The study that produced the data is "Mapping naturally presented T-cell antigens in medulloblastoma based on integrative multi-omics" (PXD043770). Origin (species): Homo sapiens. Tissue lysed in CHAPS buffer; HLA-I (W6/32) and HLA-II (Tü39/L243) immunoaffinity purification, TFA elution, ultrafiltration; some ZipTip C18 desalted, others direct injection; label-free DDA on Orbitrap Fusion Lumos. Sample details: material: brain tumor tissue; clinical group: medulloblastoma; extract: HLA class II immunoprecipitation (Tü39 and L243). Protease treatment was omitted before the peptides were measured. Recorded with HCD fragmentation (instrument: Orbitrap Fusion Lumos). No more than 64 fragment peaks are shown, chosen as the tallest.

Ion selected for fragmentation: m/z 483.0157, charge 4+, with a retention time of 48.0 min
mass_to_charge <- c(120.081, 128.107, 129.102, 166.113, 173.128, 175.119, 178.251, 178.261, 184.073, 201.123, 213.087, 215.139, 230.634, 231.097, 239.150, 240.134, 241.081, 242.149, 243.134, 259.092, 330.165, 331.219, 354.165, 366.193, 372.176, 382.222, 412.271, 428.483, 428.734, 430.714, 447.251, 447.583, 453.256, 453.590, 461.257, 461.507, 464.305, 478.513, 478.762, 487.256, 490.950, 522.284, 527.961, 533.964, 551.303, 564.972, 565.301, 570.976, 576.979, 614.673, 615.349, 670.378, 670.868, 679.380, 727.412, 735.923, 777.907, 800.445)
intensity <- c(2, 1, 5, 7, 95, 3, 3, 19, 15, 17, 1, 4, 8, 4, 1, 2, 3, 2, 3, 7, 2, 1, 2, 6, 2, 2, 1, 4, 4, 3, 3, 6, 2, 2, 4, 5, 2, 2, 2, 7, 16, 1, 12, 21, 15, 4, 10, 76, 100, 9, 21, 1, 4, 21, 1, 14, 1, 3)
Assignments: y1 at 175.119 | y2 at 331.219 | y2²⁺ at 166.113 | y3²⁺ at 230.634 | y6²⁺ at 366.193 | y7²⁺ at 430.714 | y8²⁺ at 487.256 | y9²⁺ at 551.303 | y10²⁺ at 615.349 | y11²⁺ at 679.380 | y11³⁺ at 453.256 | y12²⁺ at 735.923 | y12³⁺ at 490.950 | y13²⁺ at 800.445 | y13³⁺ at 533.964 | y14³⁺ at 576.979 | y15³⁺ at 614.673 | y15⁴⁺ at 461.257 | b2 at 201.123 | b3 at 330.165 | b12²⁺ at 670.868 | b12³⁺ at 447.583 | y11-H2O²⁺ at 670.378 | y12-NH3²⁺ at 727.412 | a2 at 173.128 | parent-H2O⁴⁺ at 478.513 | parent-NH3⁴⁺ at 478.762 | int. LE-CO at 215.139 | int. EE-CO at 231.097 | int. EE-H2O at 241.081 | int. IQ at 242.149 | int. LE at 243.134 | int. EE at 259.092 | int. LEE-H2O at 354.165 | int. LEE at 372.176 | y11³⁺ 13C at 453.590 | y15⁴⁺ 13C at 461.507
Hits:
  SLEEIQKKLEAAEERR (prob. 0.99)
Formula: C81H141N25O29
Precursor error: +0.5 ppm
Explained intensity: 71%
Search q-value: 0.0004
Measured neutral mass: 1928.034 Da
Order not fixed by the main ion series: none